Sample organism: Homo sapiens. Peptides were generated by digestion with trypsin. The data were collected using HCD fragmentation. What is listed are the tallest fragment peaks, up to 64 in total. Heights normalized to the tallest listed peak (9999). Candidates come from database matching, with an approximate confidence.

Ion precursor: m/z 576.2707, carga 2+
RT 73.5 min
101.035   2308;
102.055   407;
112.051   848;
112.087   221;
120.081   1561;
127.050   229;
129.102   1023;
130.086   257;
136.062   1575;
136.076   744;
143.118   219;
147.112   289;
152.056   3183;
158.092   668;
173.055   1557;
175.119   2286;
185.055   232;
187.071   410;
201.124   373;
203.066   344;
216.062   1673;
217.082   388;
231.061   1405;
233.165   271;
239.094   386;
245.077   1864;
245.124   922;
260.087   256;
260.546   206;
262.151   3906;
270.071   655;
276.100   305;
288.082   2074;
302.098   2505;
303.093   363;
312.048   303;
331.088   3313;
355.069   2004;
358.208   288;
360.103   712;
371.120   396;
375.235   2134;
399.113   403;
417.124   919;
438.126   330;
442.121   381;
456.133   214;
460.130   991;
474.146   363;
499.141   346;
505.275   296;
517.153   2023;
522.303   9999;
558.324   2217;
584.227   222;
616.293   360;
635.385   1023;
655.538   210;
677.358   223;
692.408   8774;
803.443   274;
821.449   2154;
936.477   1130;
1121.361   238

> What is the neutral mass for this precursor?
The expression (m/z − 1.00728) × 2 evaluates to 1150.527 Da.

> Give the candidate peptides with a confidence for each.
1. (carb)-GDDEGIFISR (very strong)

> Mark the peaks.
175.119 = y1; 262.151 = y2; 375.235 = y3; 522.303 = y4; 635.385 = y5; 692.408 = y6; 821.449 = y7; 936.477 = y8; 101.035 = b1; 216.062 = b2; 331.088 = b3; 460.130 = b4; 517.153 = b5; 158.092 = y1-NH3; 245.124 = y2-NH3; 358.208 = y3-NH3; 505.275 = y4-NH3; 803.443 = y7-H2O; 442.121 = b4-H2O; 499.141 = b5-H2O; 303.093 = a3; 187.071 = internal-EG; 201.124 = internal-IS; 203.066 = internal-DD-CO; 217.082 = internal-DE-CO; 231.061 = internal-DD; 245.077 = internal-DE; 302.098 = internal-DEG; 360.103 = internal-DDE; 417.124 = internal-DDEG; 102.055 = imm E; 112.087 = imm R-NH3; 120.081 = imm F

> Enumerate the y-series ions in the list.
y1, y2, y3, y4, y5, y6, y7 and y8.

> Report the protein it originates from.
Protein scribble homolog (SCRIB, Q14160), residues 753 to 762.

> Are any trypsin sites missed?
Count: 0.

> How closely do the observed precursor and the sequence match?
Error in ppm: +1.2 (calculated m/z 576.2700).